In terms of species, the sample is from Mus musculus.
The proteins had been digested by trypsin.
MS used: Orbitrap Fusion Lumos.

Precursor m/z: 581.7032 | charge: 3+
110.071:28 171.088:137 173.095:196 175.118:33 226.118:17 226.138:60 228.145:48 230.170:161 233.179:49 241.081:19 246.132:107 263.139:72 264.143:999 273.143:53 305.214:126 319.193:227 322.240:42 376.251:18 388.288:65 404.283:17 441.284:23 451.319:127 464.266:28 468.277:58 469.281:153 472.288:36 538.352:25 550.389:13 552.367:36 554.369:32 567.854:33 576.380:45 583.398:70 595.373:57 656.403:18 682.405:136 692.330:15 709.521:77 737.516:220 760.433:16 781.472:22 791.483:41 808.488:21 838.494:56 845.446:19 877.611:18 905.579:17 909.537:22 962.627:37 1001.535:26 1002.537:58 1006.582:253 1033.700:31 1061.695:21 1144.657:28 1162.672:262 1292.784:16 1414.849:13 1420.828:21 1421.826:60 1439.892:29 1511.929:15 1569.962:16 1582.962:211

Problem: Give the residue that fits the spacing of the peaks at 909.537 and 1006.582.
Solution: The interval measures 97.045 and matches proline (P), residue mass 97.053.

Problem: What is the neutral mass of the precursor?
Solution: 1742.088 Da; that is (m/z − 1.00728) times 3.

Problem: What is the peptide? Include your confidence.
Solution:
1. [+304.2071]-K[+304.2071]PAGVSGSK[+304.2071]: firm, 99%

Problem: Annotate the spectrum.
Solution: y8 at 1006.582 | b1 at 737.516 | y4 at 682.405 | y1 at 451.319 | whole tag at 305.214 | a1 at 709.521 | y3 at 595.373 | y6 at 838.494 | b4 at 962.627 | a5 at 1033.700 | y2 at 538.352 | y5 at 781.472 | y7 at 909.537 | b5 at 1061.695 | a3 at 877.611 | int. PAG at 226.118 | b8 at 1292.784

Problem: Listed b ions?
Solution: b1, b4, b5 and b8.

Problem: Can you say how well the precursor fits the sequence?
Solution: The mass error is +0.3 ppm, as the calculated m/z is 581.7030.

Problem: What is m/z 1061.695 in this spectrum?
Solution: Identity of m/z 1061.695: b5 - the first 5 residues (KPAGV), charge 1+.

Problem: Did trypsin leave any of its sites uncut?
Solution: No site was missed.